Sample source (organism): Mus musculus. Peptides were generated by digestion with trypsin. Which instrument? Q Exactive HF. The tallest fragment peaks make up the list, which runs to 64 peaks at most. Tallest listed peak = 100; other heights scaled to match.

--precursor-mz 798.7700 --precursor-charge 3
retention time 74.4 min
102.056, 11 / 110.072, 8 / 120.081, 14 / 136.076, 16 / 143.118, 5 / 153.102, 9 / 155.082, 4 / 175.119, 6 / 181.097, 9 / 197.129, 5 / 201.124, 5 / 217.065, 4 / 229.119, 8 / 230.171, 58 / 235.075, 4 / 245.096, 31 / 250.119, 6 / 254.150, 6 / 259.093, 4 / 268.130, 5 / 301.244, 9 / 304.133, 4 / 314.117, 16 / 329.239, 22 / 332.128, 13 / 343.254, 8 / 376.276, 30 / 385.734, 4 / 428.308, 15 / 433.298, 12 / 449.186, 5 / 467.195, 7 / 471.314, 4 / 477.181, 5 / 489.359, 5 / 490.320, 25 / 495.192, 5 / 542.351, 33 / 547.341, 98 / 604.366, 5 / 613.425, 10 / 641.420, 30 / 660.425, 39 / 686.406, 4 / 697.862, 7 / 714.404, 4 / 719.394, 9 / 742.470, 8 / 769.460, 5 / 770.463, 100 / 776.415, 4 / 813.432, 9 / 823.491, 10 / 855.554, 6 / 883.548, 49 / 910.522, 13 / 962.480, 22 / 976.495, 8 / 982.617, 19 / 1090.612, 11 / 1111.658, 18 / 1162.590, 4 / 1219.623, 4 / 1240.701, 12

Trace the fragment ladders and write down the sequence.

At charge 3+, a precursor m/z of 798.7700 gives a neutral mass of 2393.288 Da.

y series (read from the C-terminus; start 19.018, water plus a proton):
y1 376.276: +357.258 = K(+229.16)
y2 433.298: +57.022 = G
y3 490.320: +57.022 = G
y4 547.341: +57.021 = G
y5 660.425: +113.084 = L/I
y6 823.491: +163.066 = Y
y7 910.522: +87.031 = S
From the final y ion to the full peptide (MH+): 1483.77 = residues left unassigned

b series read N-terminus first; origin at a proton (1.007):
b1 329.239: +328.232 = V with the terminal +229.16
b2 428.308: +99.069 = V
b3 542.351: +114.043 = N
b4 641.420: +99.069 = V
b5 770.463: +129.043 = E
b6 883.548: +113.085 = L/I
b7 982.617: +99.069 = V
b8 1111.658: +129.041 = E
b9 1240.701: +129.043 = E

Between the cleavages of b 1240.701 and y 910.522, by the precursor mass: 244.08 = maybe D + E, or M(+15.99) + P; order not shown

That gives [TMT6plex]-VVNVELVEE<244.08>SYLGGGK[TMT6plex]; these steps do not settle the rest. L = Leu or Ile.

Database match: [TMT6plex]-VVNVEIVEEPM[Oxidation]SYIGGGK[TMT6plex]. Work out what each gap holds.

244.08 Da is PM[Oxidation], whose residues add up to 244.088.
Peptide mass: 2393.292 Da (calculated).

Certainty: fairly high, 90%
Assignments:
y1+ 376.276
y2+ 433.298
y3+ 490.320
y4+ 547.341
y5+ 660.425
y6+ 823.491
y7+ 910.522
b1+ 329.239
b2+ 428.308
b3+ 542.351
b4+ 641.420
b5+ 770.463
b6+ 883.548
b7+ 982.617
b8+ 1111.658
b9+ 1240.701
y9-CH4SO+ 1090.612
a1+ 301.244
a4+ 613.425
a5+ 742.470
a6+ 855.554
VE-CO internal 201.124
M[Oxidation]S-H2O internal 217.065
VE internal 229.119
M[Oxidation]S internal 235.075
PM[Oxidation] internal 245.096
EE internal 259.093
PM[Oxidation]S-H2O internal 314.117
PM[Oxidation]S internal 332.128
PM[Oxidation]SY internal 495.192
imm(E) 102.056
imm(Y) 136.076
intact tag 230.171